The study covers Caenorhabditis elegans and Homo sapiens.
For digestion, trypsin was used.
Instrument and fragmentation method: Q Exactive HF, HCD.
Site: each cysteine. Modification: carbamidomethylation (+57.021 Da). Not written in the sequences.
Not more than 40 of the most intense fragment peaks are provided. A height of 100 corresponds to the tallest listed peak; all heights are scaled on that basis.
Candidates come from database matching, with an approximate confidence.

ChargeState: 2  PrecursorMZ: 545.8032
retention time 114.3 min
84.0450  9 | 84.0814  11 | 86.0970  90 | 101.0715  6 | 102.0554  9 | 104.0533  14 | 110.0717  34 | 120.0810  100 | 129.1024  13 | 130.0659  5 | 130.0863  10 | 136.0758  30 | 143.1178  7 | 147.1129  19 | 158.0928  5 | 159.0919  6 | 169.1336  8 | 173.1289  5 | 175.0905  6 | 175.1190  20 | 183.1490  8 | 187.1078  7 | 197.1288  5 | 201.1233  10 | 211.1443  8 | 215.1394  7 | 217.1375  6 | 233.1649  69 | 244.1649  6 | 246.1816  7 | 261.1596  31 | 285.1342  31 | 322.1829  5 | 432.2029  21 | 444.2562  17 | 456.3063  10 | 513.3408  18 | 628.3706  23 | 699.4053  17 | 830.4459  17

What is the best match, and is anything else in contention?
FLMAN(deam)GPLVK, probability 99%

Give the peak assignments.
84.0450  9 ? | 84.0814  11 imm K-NH3 | 86.0970  90 imm L/I | 101.0715  6 ? | 102.0554  9 ? | 104.0533  14 imm M | 110.0717  34 ? | 120.0810  100 imm F | 129.1024  13 y1-H2O | 130.0659  5 ? | 130.0863  10 y1-NH3 | 136.0758  30 ? | 143.1178  7 ? | 147.1129  19 y1 | 158.0928  5 ? | 159.0919  6 ? | 169.1336  8 ? | 173.1289  5 ? | 175.0905  6 ? | 175.1190  20 ? | 183.1490  8 int. PL-CO | 187.1078  7 ? | 197.1288  5 ? | 201.1233  10 ? | 211.1443  8 int. PL | 215.1394  7 ? | 217.1375  6 ? | 233.1649  69 a2 | 244.1649  6 ? | 246.1816  7 y2 | 261.1596  31 b2 | 285.1342  31 ? | 322.1829  5 ? | 432.2029  21 ? | 444.2562  17 ? | 456.3063  10 ? | 513.3408  18 y5 | 628.3706  23 y6 | 699.4053  17 y7 | 830.4459  17 y8

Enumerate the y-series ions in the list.
y1, y2, y5, y6, y7 and y8.

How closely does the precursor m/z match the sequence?
The error is +2.4 ppm relative to the theoretical m/z of 545.8019.